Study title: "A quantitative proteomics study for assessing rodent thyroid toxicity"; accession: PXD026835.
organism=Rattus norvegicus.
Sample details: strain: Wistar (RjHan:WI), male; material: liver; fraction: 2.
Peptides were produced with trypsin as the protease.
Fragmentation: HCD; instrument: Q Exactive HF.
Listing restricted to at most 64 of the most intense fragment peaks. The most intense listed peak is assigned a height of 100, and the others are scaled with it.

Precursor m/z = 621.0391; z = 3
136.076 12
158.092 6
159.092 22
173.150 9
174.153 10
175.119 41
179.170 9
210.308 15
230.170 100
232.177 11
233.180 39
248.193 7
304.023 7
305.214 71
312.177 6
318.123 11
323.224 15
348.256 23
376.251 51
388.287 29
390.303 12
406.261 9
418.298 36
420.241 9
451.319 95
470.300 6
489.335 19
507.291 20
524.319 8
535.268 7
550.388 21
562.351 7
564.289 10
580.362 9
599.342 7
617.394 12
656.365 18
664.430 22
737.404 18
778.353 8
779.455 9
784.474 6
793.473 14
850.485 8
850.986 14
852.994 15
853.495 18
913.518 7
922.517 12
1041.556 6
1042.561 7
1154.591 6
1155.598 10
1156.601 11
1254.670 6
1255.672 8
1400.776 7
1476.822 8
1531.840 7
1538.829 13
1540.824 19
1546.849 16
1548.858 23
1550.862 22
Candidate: [TMTpro]-AMK[TMTpro]EENVK[TMTpro] [very high, 99%]
Mods: a TMTpro tag on the N-terminus, a TMTpro tag on K3 and a TMTpro tag on K8
Formula: C63[13C]21H144N14[15N]6O23S
Error: -0.3 ppm
Matched intensity: 32%
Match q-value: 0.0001
Protein: Carbamoyl-phosphate synthase [ammonia], mitochondrial (Cps1, P07756)
Protein's organism: Rattus norvegicus
Precursor neutral mass: 1860.095 Da
Order not fixed by the main ion series: none
Fragment assignments:
136.076 12 ?
158.092 6 ?
159.092 22 ?
173.150 9 ?
174.153 10 ?
175.119 41 ?
179.170 9 ?
210.308 15 ?
230.170 100 ?
232.177 11 ?
233.180 39 ?
248.193 7 ?
304.023 7 ?
305.214 71 whole tag
312.177 6 ?
318.123 11 ?
323.224 15 ?
348.256 23 a1
376.251 51 b1
388.287 29 ?
390.303 12 ?
406.261 9 ?
418.298 36 ?
420.241 9 ?
451.319 95 y1
470.300 6 b3²⁺
489.335 19 ?
507.291 20 b2
524.319 8 ?
535.268 7 ?
550.388 21 y2
562.351 7 ?
564.289 10 ?
580.362 9 ?
599.342 7 b5²⁺
617.394 12 ?
656.365 18 b6²⁺
664.430 22 y3
737.404 18 ?
778.353 8 ?
779.455 9 ?
784.474 6 ?
793.473 14 y4
850.485 8 ?
850.986 14 ?
852.994 15 ?
853.495 18 ?
913.518 7 ?
922.517 12 y5
1041.556 6 ?
1042.561 7 ?
1154.591 6 ?
1155.598 10 ?
1156.601 11 ?
1254.670 6 ?
1255.672 8 ?
1400.776 7 ?
1476.822 8 ?
1531.840 7 ?
1538.829 13 ?
1540.824 19 ?
1546.849 16 ?
1548.858 23 ?
1550.862 22 ?